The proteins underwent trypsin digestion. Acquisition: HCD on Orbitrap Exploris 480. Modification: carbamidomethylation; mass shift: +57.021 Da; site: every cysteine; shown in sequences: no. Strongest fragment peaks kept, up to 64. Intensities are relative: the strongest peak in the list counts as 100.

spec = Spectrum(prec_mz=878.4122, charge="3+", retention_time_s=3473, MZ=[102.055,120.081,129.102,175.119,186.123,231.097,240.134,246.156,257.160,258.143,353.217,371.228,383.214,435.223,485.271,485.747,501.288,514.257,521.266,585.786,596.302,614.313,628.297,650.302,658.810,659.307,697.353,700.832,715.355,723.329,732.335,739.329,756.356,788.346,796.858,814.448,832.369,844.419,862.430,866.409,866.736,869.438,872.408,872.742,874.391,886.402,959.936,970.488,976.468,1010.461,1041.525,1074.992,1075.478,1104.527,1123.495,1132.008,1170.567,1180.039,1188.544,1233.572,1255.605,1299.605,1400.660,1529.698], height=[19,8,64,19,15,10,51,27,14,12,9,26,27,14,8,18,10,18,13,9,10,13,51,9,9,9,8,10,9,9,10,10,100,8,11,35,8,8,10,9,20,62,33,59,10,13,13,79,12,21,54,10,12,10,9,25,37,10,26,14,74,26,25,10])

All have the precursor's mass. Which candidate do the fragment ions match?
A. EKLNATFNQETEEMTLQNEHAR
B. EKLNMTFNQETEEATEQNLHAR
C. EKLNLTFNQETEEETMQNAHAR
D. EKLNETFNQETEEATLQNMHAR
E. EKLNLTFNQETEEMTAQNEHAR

D

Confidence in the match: almost certain
Peak labels: 102.055 -> a1, 120.081 -> imm. F, 175.119 -> y1, 231.097 -> ET internal, 240.134 -> b2-H2O, 246.156 -> y2, 258.143 -> b2, 353.217 -> b3-H2O, 371.228 -> b3, 383.214 -> y3, 435.223 -> y7^2+, 485.271 -> b4, 485.747 -> y8^2+, 514.257 -> y4, 521.266 -> y9^2+, 585.786 -> y10^2+, 596.302 -> b5-H2O, 614.313 -> b5, 628.297 -> y5, 650.302 -> y11^2+, 658.810 -> b11-H2O^2+, 659.307 -> b11-H2O^2+ M+1, 697.353 -> b6-H2O, 700.832 -> y12^2+, 715.355 -> b6, 723.329 -> b12-H2O^2+, 732.335 -> b12^2+, 739.329 -> y6-NH3, 756.356 -> y6, 788.346 -> b13-NH3^2+, 796.858 -> b13^2+, 832.369 -> b14^2+, 844.419 -> b7-H2O, 862.430 -> b7, 869.438 -> y7, 872.408 -> precursor-H2O^3+, 872.742 -> precursor-NH3^3+, 874.391 -> b15-NH3^2+, 886.402 -> y15^2+, 959.936 -> y16^2+, 970.488 -> y8, 976.468 -> b8, 1010.461 -> y17^2+, 1041.525 -> y9, 1104.527 -> b9, 1123.495 -> y19-NH3^2+, 1132.008 -> y19^2+, 1170.567 -> y10, 1180.039 -> y20-NH3^2+, 1188.544 -> y20^2+, 1233.572 -> b10, 1299.605 -> y11, 1400.660 -> y12, 1529.698 -> y13